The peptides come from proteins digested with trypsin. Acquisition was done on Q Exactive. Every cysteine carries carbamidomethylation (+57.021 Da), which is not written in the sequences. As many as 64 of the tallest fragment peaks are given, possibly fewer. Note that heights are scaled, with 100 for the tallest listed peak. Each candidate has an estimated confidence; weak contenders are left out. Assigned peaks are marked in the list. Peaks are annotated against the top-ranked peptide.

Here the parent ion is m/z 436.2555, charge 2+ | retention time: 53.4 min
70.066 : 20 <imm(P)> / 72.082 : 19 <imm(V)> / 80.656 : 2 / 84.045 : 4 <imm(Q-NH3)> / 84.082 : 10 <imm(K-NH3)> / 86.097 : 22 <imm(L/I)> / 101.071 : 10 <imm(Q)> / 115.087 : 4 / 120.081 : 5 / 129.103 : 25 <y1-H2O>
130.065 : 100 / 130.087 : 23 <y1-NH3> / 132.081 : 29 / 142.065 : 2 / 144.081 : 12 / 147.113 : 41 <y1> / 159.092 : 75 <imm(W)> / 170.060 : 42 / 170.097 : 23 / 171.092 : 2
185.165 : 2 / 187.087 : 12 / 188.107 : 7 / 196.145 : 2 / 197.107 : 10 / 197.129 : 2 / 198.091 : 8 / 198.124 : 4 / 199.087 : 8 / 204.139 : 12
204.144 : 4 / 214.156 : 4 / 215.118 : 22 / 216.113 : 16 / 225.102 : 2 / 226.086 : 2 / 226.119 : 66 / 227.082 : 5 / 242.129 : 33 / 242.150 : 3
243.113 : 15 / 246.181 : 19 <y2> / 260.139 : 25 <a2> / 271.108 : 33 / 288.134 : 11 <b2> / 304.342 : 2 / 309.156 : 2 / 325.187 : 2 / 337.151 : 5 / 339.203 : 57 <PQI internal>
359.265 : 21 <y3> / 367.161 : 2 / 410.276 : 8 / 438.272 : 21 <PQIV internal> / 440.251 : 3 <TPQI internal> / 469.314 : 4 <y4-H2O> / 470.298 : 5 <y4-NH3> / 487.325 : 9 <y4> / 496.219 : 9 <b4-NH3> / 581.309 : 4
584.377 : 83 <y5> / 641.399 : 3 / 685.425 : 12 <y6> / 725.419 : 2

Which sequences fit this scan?
WTPQIVK
Reliability: confident